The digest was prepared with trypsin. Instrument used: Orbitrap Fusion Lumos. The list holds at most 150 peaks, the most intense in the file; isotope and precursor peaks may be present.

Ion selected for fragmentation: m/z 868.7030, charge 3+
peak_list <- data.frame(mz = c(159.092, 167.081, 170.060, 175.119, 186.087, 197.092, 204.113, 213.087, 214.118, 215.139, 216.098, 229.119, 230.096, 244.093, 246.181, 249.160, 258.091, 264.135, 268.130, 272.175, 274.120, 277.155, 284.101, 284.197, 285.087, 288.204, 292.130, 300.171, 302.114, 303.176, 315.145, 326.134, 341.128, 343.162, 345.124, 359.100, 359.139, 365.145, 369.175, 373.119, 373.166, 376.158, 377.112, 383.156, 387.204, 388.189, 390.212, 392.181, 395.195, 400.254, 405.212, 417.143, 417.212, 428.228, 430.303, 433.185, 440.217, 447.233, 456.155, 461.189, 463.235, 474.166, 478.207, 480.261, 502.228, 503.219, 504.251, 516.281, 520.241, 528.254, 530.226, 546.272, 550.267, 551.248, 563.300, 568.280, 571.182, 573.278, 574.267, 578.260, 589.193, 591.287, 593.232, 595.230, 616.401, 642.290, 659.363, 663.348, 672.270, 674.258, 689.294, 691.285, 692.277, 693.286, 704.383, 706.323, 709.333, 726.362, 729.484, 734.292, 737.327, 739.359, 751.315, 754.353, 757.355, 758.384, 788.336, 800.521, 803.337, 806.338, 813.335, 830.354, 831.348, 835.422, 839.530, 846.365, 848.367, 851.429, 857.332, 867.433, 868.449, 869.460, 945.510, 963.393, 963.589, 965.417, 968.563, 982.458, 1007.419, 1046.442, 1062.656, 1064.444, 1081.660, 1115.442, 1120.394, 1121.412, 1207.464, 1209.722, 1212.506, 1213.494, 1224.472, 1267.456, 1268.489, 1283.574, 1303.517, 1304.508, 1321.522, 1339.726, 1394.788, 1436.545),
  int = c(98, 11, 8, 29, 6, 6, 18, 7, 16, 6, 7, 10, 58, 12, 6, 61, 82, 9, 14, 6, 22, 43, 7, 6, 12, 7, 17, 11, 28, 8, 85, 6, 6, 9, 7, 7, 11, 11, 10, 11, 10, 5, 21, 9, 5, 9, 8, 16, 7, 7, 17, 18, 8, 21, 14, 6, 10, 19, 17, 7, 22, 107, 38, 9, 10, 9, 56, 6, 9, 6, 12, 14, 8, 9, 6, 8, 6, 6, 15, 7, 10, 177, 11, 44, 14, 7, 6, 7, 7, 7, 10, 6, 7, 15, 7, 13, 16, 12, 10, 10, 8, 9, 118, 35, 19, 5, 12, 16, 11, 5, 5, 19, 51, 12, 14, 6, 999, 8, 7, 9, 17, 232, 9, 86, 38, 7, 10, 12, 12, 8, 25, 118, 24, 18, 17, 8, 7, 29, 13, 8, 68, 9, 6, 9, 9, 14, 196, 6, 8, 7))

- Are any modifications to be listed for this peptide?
  Yes, as follows: carbamidomethylation on C11 and carbamidomethylation on C15.

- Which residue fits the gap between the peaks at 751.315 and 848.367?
  With a residue mass of 97.053, proline (P) matches the gap of 97.052.

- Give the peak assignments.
  159.092 = Imm-W, 175.119 = y1, 213.087 = int(DP), 216.098 = int(SQ), 229.119 = int(LD), 230.096 = int(PC(cam)-CO), 249.160 = a2, 258.091 = int(PC(cam)), 264.135 = int(QY-CO), 272.175 = int(LW-CO), 274.120 = int(DW-CO), 277.155 = b2, 292.130 = int(QY), 300.171 = int(LW), 302.114 = int(DW), 303.176 = y2, 315.145 = int(WQ), 341.128 = int(PC(cam)T-H2O), 345.124 = int(PC(cam)S), 359.100 = int(C(cam)TD-H2O), 359.139 = int(PC(cam)T), 373.119 = int(DPC(cam)), 376.158 = y7(2+), 377.112 = int(C(cam)TD), 390.212 = y3, 392.181 = int(YLD), 405.212 = int(QYL), 417.143 = int(DWD), 428.228 = int(LWQ), 447.233 = y4, 463.235 = b3, 474.166 = int(DPC(cam)T), 478.207 = int(WQY), 504.251 = y5, 520.241 = int(QYLD), 530.226 = int(LDWD), 563.300 = a4, 573.278 = b4-H2O, 574.267 = b4-NH3, 578.260 = int(YLDW), 591.287 = b4, 726.362 = a5, 734.292 = y7-NH3, 737.327 = b5-NH3, 751.315 = y7, 754.353 = b5, 830.354 = y8-H2O, 831.348 = y8-NH3, 848.367 = y8, 963.393 = y9, 982.458 = b7, 1007.419 = y17(2+), 1046.442 = y10-H2O, 1064.444 = y10, 1212.506 = y20-NH3(2+), 1224.472 = y11, 1283.574 = b9, 1303.517 = y12-H2O, 1304.508 = y12-NH3, 1321.522 = y12, 1436.545 = y13

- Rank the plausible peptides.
  YLWQYLDWDPC(cam)TDPC(cam)SGGSQR
ID confidence: 99%
Probably mixed in: VNEGQFVYALSVAIVK, 2+, precursor 868.98. Ions: 214.118 = b2, 246.181 = y2, 343.162 = b3, 430.303 = y4, 616.401 = y6, 729.484 = y7, 800.521 = y8, 963.589 = y9, 1062.656 = y10, 1209.722 = y11